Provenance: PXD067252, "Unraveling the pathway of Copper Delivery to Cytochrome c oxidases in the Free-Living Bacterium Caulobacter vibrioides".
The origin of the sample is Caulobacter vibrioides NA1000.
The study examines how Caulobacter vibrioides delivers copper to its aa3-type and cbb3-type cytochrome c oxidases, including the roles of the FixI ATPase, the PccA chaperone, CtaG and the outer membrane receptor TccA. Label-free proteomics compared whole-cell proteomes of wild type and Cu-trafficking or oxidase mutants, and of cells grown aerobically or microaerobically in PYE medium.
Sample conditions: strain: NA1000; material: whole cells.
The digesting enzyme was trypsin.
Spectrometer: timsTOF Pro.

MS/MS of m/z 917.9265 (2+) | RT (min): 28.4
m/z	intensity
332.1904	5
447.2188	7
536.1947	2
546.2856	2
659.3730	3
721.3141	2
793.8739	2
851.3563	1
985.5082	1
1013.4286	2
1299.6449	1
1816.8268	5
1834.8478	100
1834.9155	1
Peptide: FTGDDGKEYYLVN(deam)GQK (almost certain, 98%)
Modifications: deamidation on N13
Calculated monoisotopic mass: 1833.8421 Da
Error: -2.0 ppm
Backbone bonds with an ion: 9 of 15
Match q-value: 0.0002
Species: Caulobacter vibrioides
Precursor neutral mass: 1833.838 Da
Order not shown by the fragments: F1-T2, G3-D5, G6-K7, G14-K16
Matched peaks: 332.1904 (y(3)); 447.2188 (y(4)); 546.2856 (y(5)); 659.3730 (y(6)); 985.5082 (y(8)); 1299.6449 (y(11)); 793.8739 (y(14)^2); 536.1947 (b(5)); 721.3141 (b(7)); 1013.4286 (b(9)); 1834.8478 (parent)